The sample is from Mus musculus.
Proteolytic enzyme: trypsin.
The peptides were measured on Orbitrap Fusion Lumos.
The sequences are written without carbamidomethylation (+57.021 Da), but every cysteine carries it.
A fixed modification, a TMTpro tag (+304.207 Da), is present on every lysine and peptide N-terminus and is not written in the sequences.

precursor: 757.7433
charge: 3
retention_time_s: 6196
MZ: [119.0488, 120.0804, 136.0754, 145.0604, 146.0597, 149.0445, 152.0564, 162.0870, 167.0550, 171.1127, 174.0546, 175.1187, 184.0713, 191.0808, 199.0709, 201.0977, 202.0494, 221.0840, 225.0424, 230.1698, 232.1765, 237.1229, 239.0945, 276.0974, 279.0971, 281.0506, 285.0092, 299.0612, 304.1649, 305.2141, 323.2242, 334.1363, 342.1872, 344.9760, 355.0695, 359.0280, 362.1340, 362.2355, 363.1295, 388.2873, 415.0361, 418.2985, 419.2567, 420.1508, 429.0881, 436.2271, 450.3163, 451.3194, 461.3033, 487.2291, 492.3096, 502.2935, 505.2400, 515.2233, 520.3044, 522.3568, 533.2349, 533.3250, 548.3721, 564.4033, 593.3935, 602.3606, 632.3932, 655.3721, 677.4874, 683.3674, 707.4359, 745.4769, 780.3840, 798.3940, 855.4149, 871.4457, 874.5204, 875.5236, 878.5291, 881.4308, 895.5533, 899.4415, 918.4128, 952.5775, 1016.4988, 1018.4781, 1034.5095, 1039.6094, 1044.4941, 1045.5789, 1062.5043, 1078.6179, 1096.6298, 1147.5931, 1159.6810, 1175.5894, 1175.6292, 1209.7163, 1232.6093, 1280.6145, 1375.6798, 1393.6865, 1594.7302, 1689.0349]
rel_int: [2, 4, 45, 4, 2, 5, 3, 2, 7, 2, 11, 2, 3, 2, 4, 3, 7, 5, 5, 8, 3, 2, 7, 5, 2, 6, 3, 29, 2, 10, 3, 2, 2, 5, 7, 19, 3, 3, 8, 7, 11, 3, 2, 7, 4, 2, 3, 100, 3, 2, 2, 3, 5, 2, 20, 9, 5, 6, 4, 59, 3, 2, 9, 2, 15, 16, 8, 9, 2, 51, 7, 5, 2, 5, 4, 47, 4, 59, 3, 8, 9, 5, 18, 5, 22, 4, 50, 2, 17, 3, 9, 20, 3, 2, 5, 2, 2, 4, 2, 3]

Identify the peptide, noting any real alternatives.
GGTYDTYIGSGW(diox)LIK (90%)

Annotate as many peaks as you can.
{"136.0754": "imm Y", "145.0604": "internal GS", "171.1127": "internal IG", "276.0974": "internal GW(diox)", "279.0971": "internal YD", "305.2141": "whole tag", "362.2355": "b1", "363.1295": "internal SGW(diox)", "419.2567": "b2", "420.1508": "internal GSGW(diox)", "451.3194": "y1", "492.3096": "a3", "502.2935": "b3-H2O", "520.3044": "b3", "564.4033": "y2", "655.3721": "a4", "677.4874": "y3", "683.3674": "b4", "780.3840": "b5-H2O", "798.3940": "b5", "871.4457": "a6", "878.5291": "y4-NH3", "881.4308": "b6-H2O", "895.5533": "y4", "899.4415": "b6", "952.5775": "y5", "1034.5095": "a7", "1039.6094": "y6", "1044.4941": "b7-H2O", "1062.5043": "b7", "1078.6179": "y7-H2O", "1096.6298": "y7", "1147.5931": "a8", "1175.5894": "b8", "1209.7163": "y8", "1232.6093": "b9", "1594.7302": "b12"}

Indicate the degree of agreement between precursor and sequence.
The theoretical m/z is 757.7433, which gives an error of 0.0 ppm.

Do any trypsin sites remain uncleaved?
None present.

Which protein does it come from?
Peptidyl-prolyl cis-trans isomerase FKBP10 (Fkbp10, Q61576), residues 197 to 211.

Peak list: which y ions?
y1, y2, y3, y4, y5, y6, y7 and y8.